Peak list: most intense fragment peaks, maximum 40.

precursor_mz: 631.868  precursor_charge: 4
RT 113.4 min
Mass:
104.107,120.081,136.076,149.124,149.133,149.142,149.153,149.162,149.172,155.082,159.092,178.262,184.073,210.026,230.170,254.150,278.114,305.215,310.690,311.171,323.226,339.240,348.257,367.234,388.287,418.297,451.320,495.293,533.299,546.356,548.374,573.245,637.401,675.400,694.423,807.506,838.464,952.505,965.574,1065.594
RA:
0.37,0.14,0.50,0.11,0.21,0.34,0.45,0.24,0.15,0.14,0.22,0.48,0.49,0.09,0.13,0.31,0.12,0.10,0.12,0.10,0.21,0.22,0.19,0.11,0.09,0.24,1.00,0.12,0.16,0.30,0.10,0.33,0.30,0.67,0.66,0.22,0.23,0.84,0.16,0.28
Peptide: (+304.21)-LQEYNIPGVIQSAIGWK(+304.21)
Probability correct: 99%
Molecular formula: C105[13C]14H188N24[15N]4O31; Protein: Phosphatidate cytidylyltransferase 2 (Cds2, Q99L43); Residues: 311-327; Measured neutral mass: 2523.443 Da
Peak identities:
y1: 451.320
b5: 952.505
b3: 675.400
y3: 694.423
immonium Y: 136.076
int. PGV: 254.150
b2: 546.356
y2: 637.401
b6: 1065.594
b1: 418.297
b4: 838.464
immonium W: 159.092
y4: 807.506
y6: 965.574
int. PG: 155.082
int. PGVIQ: 495.293
y2-17^2: 310.690
int. YN: 278.114
int. IPGV: 367.234
cleaved tag: 305.215

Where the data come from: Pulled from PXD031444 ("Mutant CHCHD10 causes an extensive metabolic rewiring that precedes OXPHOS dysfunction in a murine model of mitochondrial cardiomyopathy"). Taxon: Mus musculus. The sample: material: heart. Proteins were proteolysed with trypsin. Measured on Orbitrap Fusion Lumos (HCD).